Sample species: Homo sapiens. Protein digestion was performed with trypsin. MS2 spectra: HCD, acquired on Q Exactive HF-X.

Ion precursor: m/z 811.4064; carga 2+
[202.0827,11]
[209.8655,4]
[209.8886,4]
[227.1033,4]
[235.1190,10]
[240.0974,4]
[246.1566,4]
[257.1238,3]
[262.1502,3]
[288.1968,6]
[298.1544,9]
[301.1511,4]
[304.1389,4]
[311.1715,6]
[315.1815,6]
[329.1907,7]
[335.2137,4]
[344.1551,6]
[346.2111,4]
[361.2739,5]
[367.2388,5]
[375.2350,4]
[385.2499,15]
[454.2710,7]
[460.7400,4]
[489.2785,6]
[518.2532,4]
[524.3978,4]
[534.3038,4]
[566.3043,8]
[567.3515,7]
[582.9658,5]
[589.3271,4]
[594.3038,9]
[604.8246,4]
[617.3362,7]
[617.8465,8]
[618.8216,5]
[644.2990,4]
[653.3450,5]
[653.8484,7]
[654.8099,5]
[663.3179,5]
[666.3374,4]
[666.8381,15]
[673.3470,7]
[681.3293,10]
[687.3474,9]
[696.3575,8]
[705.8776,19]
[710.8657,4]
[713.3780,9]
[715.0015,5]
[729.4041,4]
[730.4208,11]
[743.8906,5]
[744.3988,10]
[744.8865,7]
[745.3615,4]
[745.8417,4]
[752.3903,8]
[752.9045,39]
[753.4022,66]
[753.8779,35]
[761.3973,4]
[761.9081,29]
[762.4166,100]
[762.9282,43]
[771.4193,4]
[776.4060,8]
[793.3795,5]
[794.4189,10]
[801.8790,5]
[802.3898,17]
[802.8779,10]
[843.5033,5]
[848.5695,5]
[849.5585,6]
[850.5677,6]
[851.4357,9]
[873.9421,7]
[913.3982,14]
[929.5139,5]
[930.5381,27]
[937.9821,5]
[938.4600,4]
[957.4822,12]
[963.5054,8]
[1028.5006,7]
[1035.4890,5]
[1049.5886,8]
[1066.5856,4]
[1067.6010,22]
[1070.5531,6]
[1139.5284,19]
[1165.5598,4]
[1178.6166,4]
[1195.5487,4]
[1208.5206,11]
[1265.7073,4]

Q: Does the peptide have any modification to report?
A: Yes. Modification entry: phosphorylation on S10 and a SILAC label on K13.

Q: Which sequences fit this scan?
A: ISQQHSIYIS(+79.97)PHK(+4.03) 99%

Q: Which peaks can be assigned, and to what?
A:
288.1968 y2+ +HK(+4.03)
385.2499 y3+ +P
1028.5006 y8+
1165.5598 y9+ +H
594.3038 b5+
681.3293 b6+ +S
794.4189 b7+ +I
957.4822 b8+ +Y
1070.5531 b9+ +I
367.2388 y3-H2O+
454.2710 y4-H3PO4+
567.3515 y5-H3PO4+
730.4208 y6-H3PO4+
843.5033 y7-H3PO4+
930.5381 y8-H3PO4+
1067.6010 y9-H3PO4+
534.3038 y9-H3PO4++
705.8776 y12-H3PO4++
311.1715 b3-H2O+
663.3179 b6-H2O+
776.4060 b7-H2O+
618.8216 b11-H3PO4++
687.3474 b12-H3PO4++
566.3043 a5+
762.4166 precursor-H3PO4++
802.3898 precursor-H2O++
802.8779 precursor-NH3++
344.1551 internal SQQ